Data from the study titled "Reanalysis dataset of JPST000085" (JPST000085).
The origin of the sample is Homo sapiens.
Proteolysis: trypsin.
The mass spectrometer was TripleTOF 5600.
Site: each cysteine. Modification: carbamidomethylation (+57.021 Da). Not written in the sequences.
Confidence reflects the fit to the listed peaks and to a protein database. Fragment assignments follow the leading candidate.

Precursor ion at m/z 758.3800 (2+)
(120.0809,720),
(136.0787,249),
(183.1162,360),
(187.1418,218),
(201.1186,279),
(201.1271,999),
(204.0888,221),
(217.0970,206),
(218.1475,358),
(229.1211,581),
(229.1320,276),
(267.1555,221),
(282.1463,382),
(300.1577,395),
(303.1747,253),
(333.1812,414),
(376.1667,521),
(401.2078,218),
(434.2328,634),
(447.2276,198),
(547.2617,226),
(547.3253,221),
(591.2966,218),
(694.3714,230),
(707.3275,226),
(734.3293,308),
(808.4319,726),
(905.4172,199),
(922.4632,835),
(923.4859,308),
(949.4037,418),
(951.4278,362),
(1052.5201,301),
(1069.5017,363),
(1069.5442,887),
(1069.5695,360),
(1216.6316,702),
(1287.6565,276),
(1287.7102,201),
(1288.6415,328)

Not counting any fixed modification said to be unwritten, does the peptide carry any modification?
No, none.

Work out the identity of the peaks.
218.1475 → y2
333.1812 → y3
434.2328 → y4
547.3253 → y5
694.3714 → y6
808.4319 → y7
922.4632 → y8
1069.5442 → y9
1216.6316 → y10
1287.6565 → y11
229.1211 → b2
300.1577 → b3
447.2276 → b4
1052.5201 → y9-17
282.1463 → b3-18
951.4278 → b8-18
201.1271 → a2
376.1667 → int FNN
401.2078 → int LTDA
120.0809 → imm. F

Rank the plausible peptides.
1. EVAFFNNFLTDAK, 0.99

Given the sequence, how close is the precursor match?
From the calculated m/z, 758.3775, an error of +3.2 ppm follows.

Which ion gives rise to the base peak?
Assignment for m/z 201.1271: a2, i.e. the first 2 residues (EV), charge 1+, minus CO.